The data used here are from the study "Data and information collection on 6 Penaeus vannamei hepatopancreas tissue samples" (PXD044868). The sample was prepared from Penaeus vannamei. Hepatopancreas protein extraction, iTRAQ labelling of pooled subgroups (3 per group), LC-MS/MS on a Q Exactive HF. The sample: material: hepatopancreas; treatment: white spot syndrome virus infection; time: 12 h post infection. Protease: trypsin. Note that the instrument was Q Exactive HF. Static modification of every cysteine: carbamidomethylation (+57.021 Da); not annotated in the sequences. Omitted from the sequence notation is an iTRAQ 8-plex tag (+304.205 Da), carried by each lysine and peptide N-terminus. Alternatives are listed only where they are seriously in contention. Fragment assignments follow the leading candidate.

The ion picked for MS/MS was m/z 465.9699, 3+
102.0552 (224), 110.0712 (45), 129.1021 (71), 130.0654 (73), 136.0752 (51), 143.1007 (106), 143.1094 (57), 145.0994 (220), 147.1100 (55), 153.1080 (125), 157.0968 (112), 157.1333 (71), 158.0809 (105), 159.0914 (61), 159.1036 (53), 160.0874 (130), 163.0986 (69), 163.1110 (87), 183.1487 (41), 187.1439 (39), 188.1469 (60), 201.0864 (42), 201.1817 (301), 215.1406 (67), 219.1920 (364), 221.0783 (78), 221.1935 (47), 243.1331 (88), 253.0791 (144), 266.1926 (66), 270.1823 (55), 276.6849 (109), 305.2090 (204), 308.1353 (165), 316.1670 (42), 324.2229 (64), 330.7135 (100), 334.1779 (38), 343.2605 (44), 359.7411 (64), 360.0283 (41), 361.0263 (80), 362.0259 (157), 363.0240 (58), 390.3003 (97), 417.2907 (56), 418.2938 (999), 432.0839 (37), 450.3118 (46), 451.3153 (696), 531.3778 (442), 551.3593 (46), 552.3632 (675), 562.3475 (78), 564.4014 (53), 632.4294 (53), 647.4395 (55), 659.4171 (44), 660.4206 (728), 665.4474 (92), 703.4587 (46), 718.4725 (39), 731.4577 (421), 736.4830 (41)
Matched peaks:
y1 +K: 451.32
y2 +T: 552.36
y2²⁺: 276.68
y3 +L: 665.45
y4 +A: 736.48
b1 +L: 418.29
b2 +I: 531.38
b3 +E: 660.42
b4 +A: 731.46
y3-H2O: 647.44
y3-H2O²⁺: 324.22
y4-H2O: 718.47
y4-H2O²⁺: 359.74
a1: 390.30
a3: 632.43
a4: 703.46
int EA: 201.09
int IE: 243.13
E immonium: 102.06
cleaved tag: 305.21
Call: LIEALTK, probability 0.95
Mods: only the fixed ones
Molecular formula: C50[13C]14H114N14[15N]2O17
Monoisotopic mass: 1394.8958 Da
Mass error: -5.7 ppm
Bonds covered: 6 of 6
Measured neutral mass: 1394.888 Da